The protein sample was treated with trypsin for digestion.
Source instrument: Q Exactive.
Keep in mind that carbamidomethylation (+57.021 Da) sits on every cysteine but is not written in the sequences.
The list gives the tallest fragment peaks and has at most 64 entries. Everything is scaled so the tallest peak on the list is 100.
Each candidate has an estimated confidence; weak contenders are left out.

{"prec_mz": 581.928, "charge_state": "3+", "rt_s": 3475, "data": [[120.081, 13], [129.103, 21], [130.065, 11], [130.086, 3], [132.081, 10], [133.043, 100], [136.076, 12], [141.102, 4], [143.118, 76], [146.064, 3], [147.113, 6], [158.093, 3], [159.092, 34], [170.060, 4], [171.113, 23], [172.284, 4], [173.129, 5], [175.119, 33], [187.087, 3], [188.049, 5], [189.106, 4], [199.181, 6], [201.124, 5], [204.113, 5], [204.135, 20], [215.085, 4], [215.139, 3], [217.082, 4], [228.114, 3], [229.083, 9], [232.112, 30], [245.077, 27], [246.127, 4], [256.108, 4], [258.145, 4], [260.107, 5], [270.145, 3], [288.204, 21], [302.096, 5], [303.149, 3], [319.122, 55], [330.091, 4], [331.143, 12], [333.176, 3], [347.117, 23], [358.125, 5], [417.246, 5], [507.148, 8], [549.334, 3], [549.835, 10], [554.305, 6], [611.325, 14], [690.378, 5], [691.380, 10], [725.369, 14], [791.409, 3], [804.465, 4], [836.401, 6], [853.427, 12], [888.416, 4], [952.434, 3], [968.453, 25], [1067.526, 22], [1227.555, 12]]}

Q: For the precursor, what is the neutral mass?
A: 1742.762 Da, which is the difference m/z − 1.00728 multiplied by 3.

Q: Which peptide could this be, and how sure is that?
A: GLCWCVDQNGHEIR
Est. probability: 99%

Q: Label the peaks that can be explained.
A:
  175.119 y1
  288.204 y2
  417.246 y3
  554.305 y4
  611.325 y5
  725.369 y6
  853.427 y7
  968.453 y8
  1067.526 y9
  1227.555 y10
  171.113 b2
  331.143 b3
  158.093 y1-17
  836.401 y7-17
  143.118 a2
  303.149 a3
  507.148 internal CWC
  133.043 immonium C(cam)
  159.092 immonium W

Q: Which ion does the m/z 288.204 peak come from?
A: m/z: 288.204 | Ion: y2 | Description: the last 2 residues (IR), charge 1+

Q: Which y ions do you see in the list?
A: y1, y2, y3, y4, y5, y6, y7, y8, y9 and y10.

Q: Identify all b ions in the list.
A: b2 and b3.